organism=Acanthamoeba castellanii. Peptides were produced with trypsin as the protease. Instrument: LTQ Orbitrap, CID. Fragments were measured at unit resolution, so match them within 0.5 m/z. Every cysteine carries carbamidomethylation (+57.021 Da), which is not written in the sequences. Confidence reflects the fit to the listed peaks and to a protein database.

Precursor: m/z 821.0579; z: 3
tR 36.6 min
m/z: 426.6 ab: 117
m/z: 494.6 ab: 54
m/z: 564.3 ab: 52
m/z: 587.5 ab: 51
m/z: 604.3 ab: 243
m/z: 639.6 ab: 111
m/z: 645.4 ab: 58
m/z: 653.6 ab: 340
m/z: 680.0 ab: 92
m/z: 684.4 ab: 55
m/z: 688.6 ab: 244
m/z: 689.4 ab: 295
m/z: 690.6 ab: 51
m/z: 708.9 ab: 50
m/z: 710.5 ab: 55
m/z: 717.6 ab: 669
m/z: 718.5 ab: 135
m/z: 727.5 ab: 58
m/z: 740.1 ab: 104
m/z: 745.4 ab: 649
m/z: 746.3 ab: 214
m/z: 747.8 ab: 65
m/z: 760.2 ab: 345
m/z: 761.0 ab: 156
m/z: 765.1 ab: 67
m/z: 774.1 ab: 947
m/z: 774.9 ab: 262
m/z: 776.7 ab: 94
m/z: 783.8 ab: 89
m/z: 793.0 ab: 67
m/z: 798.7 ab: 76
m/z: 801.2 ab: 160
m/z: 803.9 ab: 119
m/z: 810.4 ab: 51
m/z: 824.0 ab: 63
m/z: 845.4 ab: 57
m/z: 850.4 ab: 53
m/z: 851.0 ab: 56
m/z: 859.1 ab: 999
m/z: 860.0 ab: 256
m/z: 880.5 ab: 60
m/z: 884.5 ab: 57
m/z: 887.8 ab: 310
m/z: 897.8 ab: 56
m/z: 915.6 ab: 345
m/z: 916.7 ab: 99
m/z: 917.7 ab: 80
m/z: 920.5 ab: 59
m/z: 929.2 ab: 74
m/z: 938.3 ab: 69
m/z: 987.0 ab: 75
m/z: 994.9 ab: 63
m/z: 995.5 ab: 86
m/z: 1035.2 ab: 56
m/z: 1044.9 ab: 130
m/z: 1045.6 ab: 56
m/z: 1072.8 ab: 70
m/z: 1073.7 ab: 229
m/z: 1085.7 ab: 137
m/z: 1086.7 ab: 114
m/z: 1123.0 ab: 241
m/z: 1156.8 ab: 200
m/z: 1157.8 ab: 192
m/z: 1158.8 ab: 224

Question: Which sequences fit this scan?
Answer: DYDCYGHGTHVAGIVAGTNVGVAK - 99%

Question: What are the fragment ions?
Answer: 587.5 is y(6), 688.6 is y(7), 745.4 is y(8), 915.6 is y(10), 1085.7 is y(12), 1156.8 is y(13), 747.8 is y(16) 2+, 653.6 is b(11) 2+, 717.6 is b(13) 2+, 774.1 is b(14) 2+, 859.1 is b(16) 2+, 887.8 is b(17) 2+, 1044.9 is b(20) 2+, 727.5 is y(8)-H2O, 680.0 is b(12)-H2O 2+, 746.3 is y(8) 13C, 916.7 is y(10) 13C, 1086.7 is y(12) 13C